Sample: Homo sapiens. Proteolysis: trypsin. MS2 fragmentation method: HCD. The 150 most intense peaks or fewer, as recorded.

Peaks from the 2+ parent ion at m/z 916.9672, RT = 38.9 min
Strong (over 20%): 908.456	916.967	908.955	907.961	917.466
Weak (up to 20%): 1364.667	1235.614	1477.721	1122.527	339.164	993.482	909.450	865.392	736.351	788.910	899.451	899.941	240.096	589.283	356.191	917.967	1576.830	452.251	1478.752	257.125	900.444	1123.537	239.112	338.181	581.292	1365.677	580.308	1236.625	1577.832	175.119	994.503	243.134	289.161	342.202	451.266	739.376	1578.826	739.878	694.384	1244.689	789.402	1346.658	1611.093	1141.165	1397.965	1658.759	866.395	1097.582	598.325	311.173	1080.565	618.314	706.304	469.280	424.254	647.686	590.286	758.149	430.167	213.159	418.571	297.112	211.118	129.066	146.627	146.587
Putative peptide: QQVLELEKEFHYNR
Certainty: firm, 99%
Could also be: none found
Calculated mass: 1831.9217 Da
Mass error: -1.0 ppm
Intensity explained: 91%
Observed mass: 1831.920 Da
Assigned peaks: y_1 (175.119), internal VL (213.159), b_2-H2O (239.112), b_2-NH3 (240.096), internal LE (243.134), b_2 (257.125), y_2 (289.161), b_3-H2O (338.181), b_3-NH3 (339.164), internal VLE (342.202), b_3 (356.191), b_4-H2O (451.266), b_4-NH3 (452.251), b_4 (469.280), b_5-H2O (580.308), b_5-NH3 (581.292), y_4 (589.283), y_4 13C (590.286), b_5 (598.325), y_9^2+ (618.314), b_6-NH3 (694.384), y_5 (736.351), y_11^2+ (739.376), y_11^2+ 13C (739.878), y_12^2+ (788.910), y_6 (865.392), y_6 13C (866.395), precursor-H2O^2+ (907.961), precursor-NH3^2+ (908.456), precursor-NH3^2+ 13C (908.955), precursor-NH3^2+ 13C2 (909.450), precursor^2+ (916.967), precursor^2+ 13C (917.466), precursor^2+ 13C2 (917.967), y_7 (993.482), b_9-NH3 (1080.565), b_9 (1097.582), y_8 (1122.527), y_8 13C (1123.537), y_9 (1235.614), y_9 13C (1236.625), y_10-H2O (1346.658), y_10 (1364.667), y_10 13C (1365.677), y_11 (1477.721), y_12 (1576.830), y_12 13C (1577.832), y_12 13C2 (1578.826)